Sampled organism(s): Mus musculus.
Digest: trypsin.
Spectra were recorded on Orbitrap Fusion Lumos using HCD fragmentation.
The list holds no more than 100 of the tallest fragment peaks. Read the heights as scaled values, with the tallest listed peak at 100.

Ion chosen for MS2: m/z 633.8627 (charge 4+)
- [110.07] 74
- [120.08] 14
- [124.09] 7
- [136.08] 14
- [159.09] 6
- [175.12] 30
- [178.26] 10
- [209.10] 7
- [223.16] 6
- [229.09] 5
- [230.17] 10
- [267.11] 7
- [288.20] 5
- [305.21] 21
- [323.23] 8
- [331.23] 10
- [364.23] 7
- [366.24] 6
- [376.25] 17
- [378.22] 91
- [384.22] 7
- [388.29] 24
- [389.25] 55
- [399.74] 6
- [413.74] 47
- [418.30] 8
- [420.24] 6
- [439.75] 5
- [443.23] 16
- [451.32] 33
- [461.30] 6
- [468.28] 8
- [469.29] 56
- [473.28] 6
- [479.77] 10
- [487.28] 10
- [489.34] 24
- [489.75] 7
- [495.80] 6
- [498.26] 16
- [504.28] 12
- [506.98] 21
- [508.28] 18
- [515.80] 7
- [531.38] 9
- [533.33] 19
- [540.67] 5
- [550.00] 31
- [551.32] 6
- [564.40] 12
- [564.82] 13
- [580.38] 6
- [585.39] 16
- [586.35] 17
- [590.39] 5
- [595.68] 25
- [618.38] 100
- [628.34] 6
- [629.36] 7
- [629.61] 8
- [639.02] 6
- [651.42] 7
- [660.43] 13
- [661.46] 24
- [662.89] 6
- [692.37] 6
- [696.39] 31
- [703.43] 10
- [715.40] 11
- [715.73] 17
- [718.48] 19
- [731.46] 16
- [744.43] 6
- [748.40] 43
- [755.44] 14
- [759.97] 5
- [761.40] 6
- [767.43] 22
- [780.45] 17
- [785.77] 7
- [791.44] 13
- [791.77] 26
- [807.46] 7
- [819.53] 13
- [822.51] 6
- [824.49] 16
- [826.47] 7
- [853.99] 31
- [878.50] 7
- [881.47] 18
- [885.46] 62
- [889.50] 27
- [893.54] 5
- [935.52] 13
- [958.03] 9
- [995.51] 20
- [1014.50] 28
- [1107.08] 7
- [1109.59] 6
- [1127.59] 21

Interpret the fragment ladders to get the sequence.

For precursor m/z 633.8627 and charge 4+: neutral mass 2531.422 Da.

y-ion ladder, read starting at the C-terminus, from H2O plus a proton (19.018):
y1 175.12: +156.10 = R
y3 389.25: +214.13 = a gap (could be L/I + T, in either order)
y4 504.28: +115.03 = D
y6 748.40: +244.12 = a gap (could be F + P, or L/I + M, in either order)
y7 885.46: +137.06 = H
y8 1014.50: +129.04 = E
y9 1127.59: +113.09 = L/I
The whole peptide (MH+) lies 1404.84 above the last y ion, matching residues not identified by this step

b ions in order from the N-terminus, measured from a proton (1.007):
b1 376.25: +375.24 = A with the terminal +304.21
b2 489.34: +113.09 = L/I
b3 618.38: +129.04 = E
b4 755.44: +137.06 = H
b5 826.47: +71.03 = A

The complement of y 1127.59 lies 579.38 from b 826.47: a gap (could be F + K(+304.21), in either order)

The steps fix [TMTpro]-ALEHA[579.38]LEH[244.12]D[214.13]R, where a mass stands for residues that they leave open. Any L could be I.

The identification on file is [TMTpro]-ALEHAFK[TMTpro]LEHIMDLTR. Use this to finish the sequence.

579.38 = FK[TMTpro] (calculated 579.371)
244.12 = IM (calculated 244.125)
214.13 = LT (calculated 214.132)
Its calculated mass is 2531.418 Da, and the precursor gives 2531.422.

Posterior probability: 0.99
Assigned peaks:
- 175.12: y1
- 389.25: y3
- 504.28: y4
- 748.40: y6
- 885.46: y7
- 443.23: y7^2+
- 1014.50: y8
- 1127.59: y9
- 780.45: y10^2+
- 853.99: y11^2+
- 889.50: y12^2+
- 958.03: y13^2+
- 639.02: y13^3+
- 376.25: b1
- 489.34: b2
- 618.38: b3
- 755.44: b4
- 378.22: b4^2+
- 826.47: b5
- 413.74: b5^2+
- 487.28: b6^2+
- 703.43: b7^2+
- 469.29: b7^3+
- 759.97: b8^2+
- 506.98: b8^3+
- 824.49: b9^2+
- 550.00: b9^3+
- 595.68: b10^3+
- 715.40: b13^3+
- 590.39: a3
- 629.36: parent-18^4+
- 629.61: parent-17^4+
- 209.10: HA internal
- 267.11: EH internal
- 580.38: FK[TMTpro] internal
- 651.42: AFK[TMTpro] internal
- 822.51: FK[TMTpro]LE internal
- 110.07: immonium H
- 120.08: immonium F
- 305.21: cleaved tag
- 715.73: b13^3+ M+1